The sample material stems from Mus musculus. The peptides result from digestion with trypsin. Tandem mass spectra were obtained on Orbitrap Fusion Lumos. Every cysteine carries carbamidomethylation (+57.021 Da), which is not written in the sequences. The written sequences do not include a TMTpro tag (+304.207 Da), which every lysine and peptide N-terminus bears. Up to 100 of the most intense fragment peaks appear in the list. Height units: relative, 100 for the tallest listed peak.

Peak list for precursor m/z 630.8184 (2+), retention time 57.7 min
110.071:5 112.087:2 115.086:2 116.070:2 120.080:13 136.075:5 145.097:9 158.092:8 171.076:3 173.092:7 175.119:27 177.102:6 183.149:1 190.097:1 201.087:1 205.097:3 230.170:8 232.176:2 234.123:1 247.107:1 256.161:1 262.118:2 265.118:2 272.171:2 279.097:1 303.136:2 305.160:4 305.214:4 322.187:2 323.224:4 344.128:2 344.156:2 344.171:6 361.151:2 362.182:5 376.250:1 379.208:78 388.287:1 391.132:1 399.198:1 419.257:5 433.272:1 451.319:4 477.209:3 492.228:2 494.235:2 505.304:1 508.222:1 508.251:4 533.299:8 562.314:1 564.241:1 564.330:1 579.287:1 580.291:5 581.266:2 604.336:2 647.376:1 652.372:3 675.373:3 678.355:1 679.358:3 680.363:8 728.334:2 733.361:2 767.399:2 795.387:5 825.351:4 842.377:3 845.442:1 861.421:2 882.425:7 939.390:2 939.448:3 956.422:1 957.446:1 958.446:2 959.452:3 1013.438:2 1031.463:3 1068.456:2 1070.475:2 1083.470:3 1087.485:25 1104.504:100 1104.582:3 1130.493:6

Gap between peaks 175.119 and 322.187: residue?
The match is phenylalanine (F): gap 147.068, residue mass 147.068.

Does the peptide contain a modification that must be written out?
None to report.

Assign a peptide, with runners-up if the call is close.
{"NNFSDGFR": "near certain, 99%"}

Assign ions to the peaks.
112.087: imm(R-17), 120.080: imm(F), 158.092: y1-17, 175.119: y1, 305.160: y2-17, 305.214: cleaved tag, 322.187: y2, 362.182: y3-17, 379.208: y3, 419.257: b1, 477.209: y4-17, 494.235: y4, 505.304: a2, 533.299: b2, 564.241: y5-17, 581.266: y5, 652.372: a3, 680.363: b3, 728.334: y6, 767.399: b4, 825.351: y7-17, 842.377: y7, 882.425: b5, 939.448: b6

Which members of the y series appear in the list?
y1, y2, y3, y4, y5, y6 and y7.

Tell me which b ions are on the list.
b1, b2, b3, b4, b5 and b6.

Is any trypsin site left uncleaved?
No site was missed.